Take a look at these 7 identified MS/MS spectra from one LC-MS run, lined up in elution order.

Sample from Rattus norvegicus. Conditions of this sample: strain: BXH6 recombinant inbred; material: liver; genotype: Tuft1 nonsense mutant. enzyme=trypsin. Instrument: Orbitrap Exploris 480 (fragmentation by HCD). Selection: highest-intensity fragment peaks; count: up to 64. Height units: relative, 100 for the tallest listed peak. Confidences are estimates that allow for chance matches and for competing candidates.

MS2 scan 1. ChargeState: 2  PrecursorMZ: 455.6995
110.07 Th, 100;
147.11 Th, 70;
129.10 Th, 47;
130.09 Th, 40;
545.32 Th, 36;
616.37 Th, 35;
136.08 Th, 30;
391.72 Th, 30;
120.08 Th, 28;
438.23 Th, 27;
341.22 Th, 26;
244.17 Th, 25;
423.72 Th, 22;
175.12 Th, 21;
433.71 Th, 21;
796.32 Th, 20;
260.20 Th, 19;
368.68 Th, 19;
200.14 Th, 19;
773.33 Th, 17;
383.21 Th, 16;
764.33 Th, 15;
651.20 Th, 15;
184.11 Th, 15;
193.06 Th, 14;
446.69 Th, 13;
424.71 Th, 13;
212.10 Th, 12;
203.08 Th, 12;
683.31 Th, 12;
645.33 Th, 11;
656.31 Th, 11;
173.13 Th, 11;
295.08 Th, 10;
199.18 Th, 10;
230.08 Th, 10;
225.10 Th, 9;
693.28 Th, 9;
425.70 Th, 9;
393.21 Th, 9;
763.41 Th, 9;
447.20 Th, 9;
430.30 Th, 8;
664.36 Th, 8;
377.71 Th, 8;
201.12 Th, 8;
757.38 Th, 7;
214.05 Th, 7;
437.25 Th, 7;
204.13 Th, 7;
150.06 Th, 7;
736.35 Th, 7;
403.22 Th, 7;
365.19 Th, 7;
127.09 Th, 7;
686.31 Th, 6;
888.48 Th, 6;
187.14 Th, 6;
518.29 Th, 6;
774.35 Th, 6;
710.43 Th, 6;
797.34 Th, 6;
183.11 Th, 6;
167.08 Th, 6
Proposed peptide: HSYC[Methylthio]NLK, 0.98
Interpreted peaks:
147.11 → y1
260.20 → y2
773.33 → y6
225.10 → b2
651.20 → b5
129.10 → y1-H2O
130.09 → y1-NH3
446.69 → precursor-H2O^2+
110.07 → imm. H
136.08 → imm. Y

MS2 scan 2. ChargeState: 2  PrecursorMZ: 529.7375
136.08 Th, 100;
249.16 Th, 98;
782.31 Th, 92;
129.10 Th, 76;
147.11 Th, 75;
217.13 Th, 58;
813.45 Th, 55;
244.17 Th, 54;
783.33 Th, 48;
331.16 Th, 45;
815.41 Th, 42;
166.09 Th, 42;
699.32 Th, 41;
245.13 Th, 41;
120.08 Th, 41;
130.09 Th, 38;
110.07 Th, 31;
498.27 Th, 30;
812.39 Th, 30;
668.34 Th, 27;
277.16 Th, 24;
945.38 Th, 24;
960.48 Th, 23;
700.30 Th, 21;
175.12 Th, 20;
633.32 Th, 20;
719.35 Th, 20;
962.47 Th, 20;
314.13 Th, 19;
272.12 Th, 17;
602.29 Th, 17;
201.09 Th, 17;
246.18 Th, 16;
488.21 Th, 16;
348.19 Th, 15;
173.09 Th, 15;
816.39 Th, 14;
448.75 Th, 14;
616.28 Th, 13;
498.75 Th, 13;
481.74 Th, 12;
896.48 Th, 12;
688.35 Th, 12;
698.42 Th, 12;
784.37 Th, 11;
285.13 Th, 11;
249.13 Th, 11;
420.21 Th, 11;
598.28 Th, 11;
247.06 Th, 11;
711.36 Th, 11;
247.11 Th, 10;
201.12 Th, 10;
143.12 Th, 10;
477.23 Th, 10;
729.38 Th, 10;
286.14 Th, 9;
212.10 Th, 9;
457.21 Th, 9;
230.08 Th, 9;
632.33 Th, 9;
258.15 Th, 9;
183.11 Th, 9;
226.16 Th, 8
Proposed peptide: LYC[Methylthio]GVESNK, 0.99
Interpreted peaks:
147.11 → y1
348.19 → y3
477.23 → y4
633.32 → y6
782.31 → y7
945.38 → y8
277.16 → b2
129.10 → y1-H2O
130.09 → y1-NH3
331.16 → y3-NH3
249.16 → a2
136.08 → imm. Y

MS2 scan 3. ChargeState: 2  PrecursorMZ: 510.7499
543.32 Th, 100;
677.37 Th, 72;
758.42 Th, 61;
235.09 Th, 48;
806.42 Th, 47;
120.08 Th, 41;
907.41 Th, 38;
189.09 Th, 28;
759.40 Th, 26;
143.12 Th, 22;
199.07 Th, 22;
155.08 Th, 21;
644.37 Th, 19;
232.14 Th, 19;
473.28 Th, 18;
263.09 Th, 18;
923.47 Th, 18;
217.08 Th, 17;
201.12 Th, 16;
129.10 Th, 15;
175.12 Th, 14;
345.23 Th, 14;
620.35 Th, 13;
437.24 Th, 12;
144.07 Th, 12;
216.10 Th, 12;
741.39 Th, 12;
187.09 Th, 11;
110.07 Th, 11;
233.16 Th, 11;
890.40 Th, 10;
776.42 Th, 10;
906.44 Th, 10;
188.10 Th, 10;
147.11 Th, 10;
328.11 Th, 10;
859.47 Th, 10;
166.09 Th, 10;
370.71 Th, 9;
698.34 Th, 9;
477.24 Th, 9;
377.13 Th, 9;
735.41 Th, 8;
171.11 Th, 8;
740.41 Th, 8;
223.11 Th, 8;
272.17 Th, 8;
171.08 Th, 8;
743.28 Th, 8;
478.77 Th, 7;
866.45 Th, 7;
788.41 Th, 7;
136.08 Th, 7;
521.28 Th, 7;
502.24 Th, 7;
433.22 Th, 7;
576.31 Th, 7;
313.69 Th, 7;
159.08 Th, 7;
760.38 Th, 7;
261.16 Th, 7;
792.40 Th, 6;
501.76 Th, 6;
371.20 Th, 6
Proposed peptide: LC[Methylthio]NTPLASR, 0.90
Interpreted peaks:
175.12 → y1
543.32 → y5
272.17 → y5^2+
644.37 → y6
758.42 → y7
907.41 → y8
263.09 → b2
377.13 → b3
313.69 → y6-H2O^2+
740.41 → y7-H2O
741.39 → y7-NH3
370.71 → y7-H2O^2+
235.09 → a2
502.24 → precursor-NH3^2+
Looks chimeric with: DTEGFQIGR, 2+, precursor 511.75. Ions: b2 217.08, y2 232.14, y3 345.23, y4 473.28, y5 620.35, y6 677.37, y7 806.42

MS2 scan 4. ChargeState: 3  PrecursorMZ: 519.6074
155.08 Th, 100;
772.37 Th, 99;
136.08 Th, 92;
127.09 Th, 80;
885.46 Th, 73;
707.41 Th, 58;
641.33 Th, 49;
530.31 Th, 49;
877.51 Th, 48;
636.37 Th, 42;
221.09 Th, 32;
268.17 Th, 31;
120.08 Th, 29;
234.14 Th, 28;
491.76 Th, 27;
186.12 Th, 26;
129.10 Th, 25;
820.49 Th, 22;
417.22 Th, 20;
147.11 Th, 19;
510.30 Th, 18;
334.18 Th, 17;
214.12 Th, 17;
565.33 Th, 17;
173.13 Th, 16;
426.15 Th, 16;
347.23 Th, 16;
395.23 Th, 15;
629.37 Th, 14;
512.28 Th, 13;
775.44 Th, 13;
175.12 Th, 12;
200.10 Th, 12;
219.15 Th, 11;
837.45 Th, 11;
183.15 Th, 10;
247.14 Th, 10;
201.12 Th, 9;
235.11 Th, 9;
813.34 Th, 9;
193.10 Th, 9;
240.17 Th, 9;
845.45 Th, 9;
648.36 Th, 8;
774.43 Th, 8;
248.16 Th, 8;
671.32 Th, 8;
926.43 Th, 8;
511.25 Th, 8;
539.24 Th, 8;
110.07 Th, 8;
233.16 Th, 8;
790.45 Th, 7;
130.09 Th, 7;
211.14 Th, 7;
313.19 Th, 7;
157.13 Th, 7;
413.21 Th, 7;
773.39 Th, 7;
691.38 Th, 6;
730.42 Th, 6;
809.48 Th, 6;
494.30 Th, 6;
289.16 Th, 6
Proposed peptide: NVAQVAEDTVLQNR, 0.90
Interpreted peaks:
175.12 → y1
289.16 → y2
417.22 → y3
530.31 → y4
629.37 → y5
730.42 → y6
845.45 → y7
214.12 → b2
413.21 → b4
512.28 → b5
186.12 → a2

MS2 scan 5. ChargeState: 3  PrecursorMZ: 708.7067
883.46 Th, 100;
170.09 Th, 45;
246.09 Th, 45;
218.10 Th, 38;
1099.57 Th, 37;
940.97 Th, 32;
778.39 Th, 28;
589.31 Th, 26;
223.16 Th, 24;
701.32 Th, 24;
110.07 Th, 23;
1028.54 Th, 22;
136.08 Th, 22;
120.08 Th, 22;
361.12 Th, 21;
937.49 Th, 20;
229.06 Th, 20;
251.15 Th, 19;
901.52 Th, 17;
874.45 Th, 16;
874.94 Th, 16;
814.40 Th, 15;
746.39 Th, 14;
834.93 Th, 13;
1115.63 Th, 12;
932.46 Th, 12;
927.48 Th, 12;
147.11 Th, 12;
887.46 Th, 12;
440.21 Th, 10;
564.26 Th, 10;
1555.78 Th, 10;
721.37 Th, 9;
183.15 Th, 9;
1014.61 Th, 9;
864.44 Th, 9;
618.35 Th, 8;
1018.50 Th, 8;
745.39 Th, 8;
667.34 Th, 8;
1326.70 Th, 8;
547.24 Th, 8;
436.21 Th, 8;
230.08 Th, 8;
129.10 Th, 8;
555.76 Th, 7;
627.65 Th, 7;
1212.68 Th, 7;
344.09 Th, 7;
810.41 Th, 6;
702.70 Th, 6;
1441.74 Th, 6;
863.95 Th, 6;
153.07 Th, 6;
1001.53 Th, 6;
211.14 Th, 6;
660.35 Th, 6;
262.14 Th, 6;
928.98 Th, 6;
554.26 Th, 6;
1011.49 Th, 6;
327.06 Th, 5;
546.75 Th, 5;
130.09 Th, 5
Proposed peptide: HIFWGSGSHTLSALVENLR, 0.90
Interpreted peaks:
901.52 → y8
1014.61 → y9
1115.63 → y10
863.95 → y16^2+
937.49 → y17^2+
251.15 → b2
555.76 → b10^2+
618.35 → y11-NH3^2+
928.98 → y17-NH3^2+
546.75 → b10-H2O^2+
223.16 → a2
702.70 → precursor-H2O^3+
110.07 → imm. H
120.08 → imm. F

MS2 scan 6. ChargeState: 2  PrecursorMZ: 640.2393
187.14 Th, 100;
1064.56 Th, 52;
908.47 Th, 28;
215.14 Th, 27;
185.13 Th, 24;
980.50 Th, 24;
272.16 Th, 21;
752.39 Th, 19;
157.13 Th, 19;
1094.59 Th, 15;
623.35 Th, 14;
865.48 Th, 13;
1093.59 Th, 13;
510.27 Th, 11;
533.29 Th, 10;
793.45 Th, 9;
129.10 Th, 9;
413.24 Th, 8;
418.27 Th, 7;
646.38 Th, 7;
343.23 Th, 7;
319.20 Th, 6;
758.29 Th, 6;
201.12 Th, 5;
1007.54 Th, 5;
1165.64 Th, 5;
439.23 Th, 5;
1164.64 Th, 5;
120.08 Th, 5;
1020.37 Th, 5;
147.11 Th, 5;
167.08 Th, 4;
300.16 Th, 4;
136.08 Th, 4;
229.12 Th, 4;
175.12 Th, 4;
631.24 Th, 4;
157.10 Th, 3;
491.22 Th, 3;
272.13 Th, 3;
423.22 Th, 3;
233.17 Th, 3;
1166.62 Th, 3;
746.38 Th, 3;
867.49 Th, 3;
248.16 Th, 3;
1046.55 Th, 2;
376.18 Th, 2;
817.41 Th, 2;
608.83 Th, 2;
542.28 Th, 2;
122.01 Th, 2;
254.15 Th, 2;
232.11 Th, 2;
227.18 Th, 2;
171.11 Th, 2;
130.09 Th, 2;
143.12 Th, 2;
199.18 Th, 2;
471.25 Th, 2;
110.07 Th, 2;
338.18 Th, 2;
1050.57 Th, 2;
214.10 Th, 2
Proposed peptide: QMC[Methylthio]IC[Methylthio]ADFEK, 0.90
Interpreted peaks:
147.11 → y1
423.22 → y3
758.29 → y6
1020.37 → y8
129.10 → y1-H2O
130.09 → y1-NH3
232.11 → a2
631.24 → precursor-H2O^2+
120.08 → imm. F
Looks chimeric with: TLGVDFIDVATK, 2+, precursor 639.86. Ions: b2 215.14, y2 248.16, b3 272.16, y3 319.20, y4 418.27, y5 533.29, y6 646.38, y7 793.45, y8 908.47, y9 1007.54, y10 1064.56

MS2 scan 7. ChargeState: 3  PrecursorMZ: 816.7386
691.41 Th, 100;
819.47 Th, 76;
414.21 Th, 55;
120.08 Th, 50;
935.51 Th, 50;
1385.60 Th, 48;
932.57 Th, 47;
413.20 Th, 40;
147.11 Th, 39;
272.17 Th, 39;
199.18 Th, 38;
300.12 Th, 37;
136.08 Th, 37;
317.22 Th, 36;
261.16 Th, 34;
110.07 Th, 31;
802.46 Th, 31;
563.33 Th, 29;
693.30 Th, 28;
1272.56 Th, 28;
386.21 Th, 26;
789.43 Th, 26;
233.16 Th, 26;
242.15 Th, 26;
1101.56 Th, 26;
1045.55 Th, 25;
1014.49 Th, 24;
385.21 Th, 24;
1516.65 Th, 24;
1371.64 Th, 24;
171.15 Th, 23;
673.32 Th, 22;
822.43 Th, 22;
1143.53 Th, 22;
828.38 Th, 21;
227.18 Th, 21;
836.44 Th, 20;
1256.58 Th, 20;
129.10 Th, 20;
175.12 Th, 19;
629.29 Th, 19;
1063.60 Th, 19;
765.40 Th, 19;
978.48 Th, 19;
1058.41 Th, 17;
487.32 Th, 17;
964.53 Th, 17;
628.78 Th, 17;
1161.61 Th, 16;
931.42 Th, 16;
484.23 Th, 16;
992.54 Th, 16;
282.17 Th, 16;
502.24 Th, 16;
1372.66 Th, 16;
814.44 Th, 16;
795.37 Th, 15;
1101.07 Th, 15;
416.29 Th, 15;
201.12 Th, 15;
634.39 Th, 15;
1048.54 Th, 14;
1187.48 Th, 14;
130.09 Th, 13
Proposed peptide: VVGIHMQGIGC[Methylthio]DEMLQGFAVAVK, 0.99
Interpreted peaks:
147.11 → y1
317.22 → y3
416.29 → y4
487.32 → y5
634.39 → y6
691.41 → y7
819.47 → y8
932.57 → y9
1063.60 → y10
765.40 → b7
822.43 → b8
935.51 → b9
992.54 → b10
628.78 → b12^2+
1385.60 → b13
693.30 → b13^2+
1516.65 → b14
129.10 → y1-H2O
130.09 → y1-NH3
802.46 → y8-NH3
171.15 → a2
242.15 → LQ internal
110.07 → imm. H
120.08 → imm. F
629.29 → b12^2+ iso1
Looks chimeric with: IFVEESVYDEFVR, 2+, precursor 816.40. Ions: y1 175.12, b2 261.16, y6 828.38, y8 1014.49, y9 1143.53, y11 1371.64